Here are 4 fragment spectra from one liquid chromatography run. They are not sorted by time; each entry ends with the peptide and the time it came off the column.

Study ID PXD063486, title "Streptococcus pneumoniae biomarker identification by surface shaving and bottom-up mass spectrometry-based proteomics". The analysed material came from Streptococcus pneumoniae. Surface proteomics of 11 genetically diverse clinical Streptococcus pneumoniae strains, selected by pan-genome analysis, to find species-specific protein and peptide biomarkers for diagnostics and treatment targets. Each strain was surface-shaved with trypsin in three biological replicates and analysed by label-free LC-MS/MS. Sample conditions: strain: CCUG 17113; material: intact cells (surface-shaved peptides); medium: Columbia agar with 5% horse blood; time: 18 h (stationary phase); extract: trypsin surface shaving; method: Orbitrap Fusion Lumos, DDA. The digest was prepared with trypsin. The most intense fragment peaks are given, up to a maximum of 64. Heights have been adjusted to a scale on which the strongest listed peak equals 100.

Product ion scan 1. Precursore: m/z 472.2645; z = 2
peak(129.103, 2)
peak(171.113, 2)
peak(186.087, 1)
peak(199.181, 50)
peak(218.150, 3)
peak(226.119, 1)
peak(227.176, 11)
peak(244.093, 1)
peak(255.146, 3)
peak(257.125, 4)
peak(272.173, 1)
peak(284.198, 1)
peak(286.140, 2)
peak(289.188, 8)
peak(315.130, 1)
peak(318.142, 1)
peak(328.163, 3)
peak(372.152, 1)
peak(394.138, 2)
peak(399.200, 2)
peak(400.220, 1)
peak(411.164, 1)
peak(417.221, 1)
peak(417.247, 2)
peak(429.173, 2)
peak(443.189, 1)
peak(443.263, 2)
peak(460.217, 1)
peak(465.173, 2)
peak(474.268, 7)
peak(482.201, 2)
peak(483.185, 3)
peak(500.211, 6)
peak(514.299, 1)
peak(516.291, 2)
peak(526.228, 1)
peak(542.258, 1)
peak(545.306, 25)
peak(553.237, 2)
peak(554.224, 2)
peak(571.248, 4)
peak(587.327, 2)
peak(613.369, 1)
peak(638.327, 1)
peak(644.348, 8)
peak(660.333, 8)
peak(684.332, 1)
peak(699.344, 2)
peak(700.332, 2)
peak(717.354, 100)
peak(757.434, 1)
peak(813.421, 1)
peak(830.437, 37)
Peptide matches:
1. ILGDAGQAAK | very high, 99%
Fragment ions: 129.103 [y1-H2O], 171.113 [LG internal], 186.087 [GQ internal], 199.181 [a2], 218.150 [y2], 227.176 [b2], 244.093 [GDA internal], 257.125 [AGQ internal], 284.198 [b3], 286.140 [LGD internal], 289.188 [y3], 328.163 [AGQA internal], 372.152 [DAGQ internal], 400.220 [y4-NH3], 417.247 [y4], 474.268 [y5], 545.306 [y6], 660.333 [y7], 699.344 [y8-H2O], 700.332 [y8-NH3], 717.354 [y8], 830.437 [y9]
Elution time: 27.9 minutes

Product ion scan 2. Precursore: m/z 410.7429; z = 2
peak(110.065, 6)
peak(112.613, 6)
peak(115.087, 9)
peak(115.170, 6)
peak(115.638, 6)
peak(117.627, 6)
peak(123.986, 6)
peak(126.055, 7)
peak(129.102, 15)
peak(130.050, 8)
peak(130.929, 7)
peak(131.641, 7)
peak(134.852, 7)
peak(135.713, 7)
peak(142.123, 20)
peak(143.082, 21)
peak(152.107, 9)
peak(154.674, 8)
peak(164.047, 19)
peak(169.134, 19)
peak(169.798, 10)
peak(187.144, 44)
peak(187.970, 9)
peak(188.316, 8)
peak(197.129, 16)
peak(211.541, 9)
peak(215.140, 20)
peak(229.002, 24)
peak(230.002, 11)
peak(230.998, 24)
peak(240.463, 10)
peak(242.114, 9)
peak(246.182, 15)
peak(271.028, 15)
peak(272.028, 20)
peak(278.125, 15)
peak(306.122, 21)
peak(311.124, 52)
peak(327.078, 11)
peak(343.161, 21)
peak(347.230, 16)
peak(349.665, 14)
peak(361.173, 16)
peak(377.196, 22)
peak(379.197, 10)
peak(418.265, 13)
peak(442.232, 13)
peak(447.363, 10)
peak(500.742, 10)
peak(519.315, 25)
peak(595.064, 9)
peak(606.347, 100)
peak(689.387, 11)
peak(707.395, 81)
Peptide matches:
1. ITSTATVK | very high, 99%
Fragment ions: 129.102 [y1-H2O], 187.144 [a2], 197.129 [b2-H2O], 215.140 [b2], 246.182 [y2], 347.230 [y3], 361.173 [TSTA internal], 418.265 [y4], 519.315 [y5], 606.347 [y6], 689.387 [y7-H2O], 707.395 [y7]
Elution time: 19.9 minutes

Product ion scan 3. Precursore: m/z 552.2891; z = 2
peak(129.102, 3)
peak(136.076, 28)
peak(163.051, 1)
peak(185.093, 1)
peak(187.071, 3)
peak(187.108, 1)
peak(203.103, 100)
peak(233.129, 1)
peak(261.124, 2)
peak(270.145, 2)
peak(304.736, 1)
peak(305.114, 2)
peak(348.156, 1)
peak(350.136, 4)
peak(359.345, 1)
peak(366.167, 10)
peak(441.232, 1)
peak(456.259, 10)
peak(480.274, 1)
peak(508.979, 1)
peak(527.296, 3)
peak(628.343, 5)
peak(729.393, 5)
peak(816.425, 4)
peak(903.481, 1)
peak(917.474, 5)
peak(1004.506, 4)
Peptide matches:
1. VSTSTTAPSPR | very high, 99%
Fragment ions: 187.108 [b2], 270.145 [b3-H2O], 456.259 [y4], 527.296 [y5], 628.343 [y6], 729.393 [y7], 816.425 [y8], 917.474 [y9], 1004.506 [y10]
Elution time: 23.0 minutes

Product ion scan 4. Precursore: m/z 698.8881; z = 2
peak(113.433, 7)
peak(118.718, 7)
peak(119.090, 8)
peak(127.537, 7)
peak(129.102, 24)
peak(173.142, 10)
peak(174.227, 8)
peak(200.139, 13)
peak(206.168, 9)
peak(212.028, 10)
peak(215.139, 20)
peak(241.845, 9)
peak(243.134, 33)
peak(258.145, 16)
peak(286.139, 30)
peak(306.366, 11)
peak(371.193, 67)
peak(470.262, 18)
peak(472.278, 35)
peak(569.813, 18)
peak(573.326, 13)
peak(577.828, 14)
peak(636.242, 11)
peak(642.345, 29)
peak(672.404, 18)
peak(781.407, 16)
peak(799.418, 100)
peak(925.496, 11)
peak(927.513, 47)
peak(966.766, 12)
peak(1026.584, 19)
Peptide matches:
1. IEQVKPETPVEK | very high, 99%
Fragment ions: 129.102 [y1-H2O], 215.139 [a2], 243.134 [b2], 258.145 [y2-H2O], 371.193 [b3], 470.262 [b4], 472.278 [y4], 573.326 [y5], 577.828 [y10++], 642.345 [y11++], 781.407 [y7-H2O], 799.418 [y7], 925.496 [b8], 927.513 [y8], 1026.584 [y9]
Elution time: 35.7 minutes